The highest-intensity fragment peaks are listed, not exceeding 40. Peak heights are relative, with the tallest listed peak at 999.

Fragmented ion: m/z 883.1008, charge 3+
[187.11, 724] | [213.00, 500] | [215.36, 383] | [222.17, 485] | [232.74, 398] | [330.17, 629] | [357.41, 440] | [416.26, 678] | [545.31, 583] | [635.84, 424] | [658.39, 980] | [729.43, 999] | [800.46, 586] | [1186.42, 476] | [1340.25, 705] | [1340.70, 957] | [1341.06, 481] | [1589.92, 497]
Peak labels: 729.43 (y(7)), 658.39 (y(6)), 187.11 (b(2)), 416.26 (y(4)), 330.17 (internal TLD), 800.46 (y(8)), 545.31 (y(5))
Best hit: SVVTLDVKPWDDETDM(ox)AALEAAVR (90%)
Modifications: oxidation on M16
Monoisotopic mass: 2646.2847 Da
Share of listed intensity explained: 47%
Protein match: Elongation factor 1-beta (BJF96_g4821, A0A2J8CWZ0)
Residues: 144-167
Precursor neutral mass: 2646.281 Da
Order not fixed by the main ion series: S1-V2, V3-M16, A21-R24

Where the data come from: The origin of the sample is Verticillium dahliae JR2. Peptides were produced with trypsin as the protease. Spectra were acquired on Q Exactive HF. Charge deconvolution was applied to those fragments whose charge was readable.